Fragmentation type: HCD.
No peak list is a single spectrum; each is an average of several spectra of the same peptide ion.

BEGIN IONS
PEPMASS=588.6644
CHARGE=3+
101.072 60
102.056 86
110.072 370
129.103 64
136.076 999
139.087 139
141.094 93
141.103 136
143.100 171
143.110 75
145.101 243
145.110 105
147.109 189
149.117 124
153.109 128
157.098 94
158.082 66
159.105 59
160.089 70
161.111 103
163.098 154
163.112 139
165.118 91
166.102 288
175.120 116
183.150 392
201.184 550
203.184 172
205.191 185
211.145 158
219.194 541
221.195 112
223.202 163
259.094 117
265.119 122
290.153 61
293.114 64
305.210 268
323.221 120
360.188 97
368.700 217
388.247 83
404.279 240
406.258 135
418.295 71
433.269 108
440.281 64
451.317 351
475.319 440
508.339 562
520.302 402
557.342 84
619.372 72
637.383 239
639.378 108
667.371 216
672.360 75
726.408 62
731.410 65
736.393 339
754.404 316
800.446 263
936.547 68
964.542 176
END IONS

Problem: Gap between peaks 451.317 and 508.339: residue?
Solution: Gap of 57.022 observed, consistent with residue mass 57.021 for glycine (G).

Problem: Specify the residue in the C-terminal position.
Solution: Lysine [K].

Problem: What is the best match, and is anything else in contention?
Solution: [+304.2054]-TNFSPIYEGK[+304.2054]
Confidence in the match: 99%

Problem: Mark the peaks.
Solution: 136.08 -> imm. Y; 508.34 -> y2; 520.30 -> b2; 451.32 -> y1; 736.39 -> b4-H2O; 754.40 -> b4; 305.21 -> tag ion; 800.45 -> y4; 637.38 -> y3; 667.37 -> b3; 964.54 -> b6; 406.26 -> b1; 639.38 -> a3; 102.06 -> imm. E; 619.37 -> y3-H2O; 936.55 -> a6; 726.41 -> a4

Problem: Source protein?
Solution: Inducible lysine decarboxylase (cadA, P0A9H3), residues 337 to 346.

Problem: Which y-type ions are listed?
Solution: y1, y2, y3 and y4.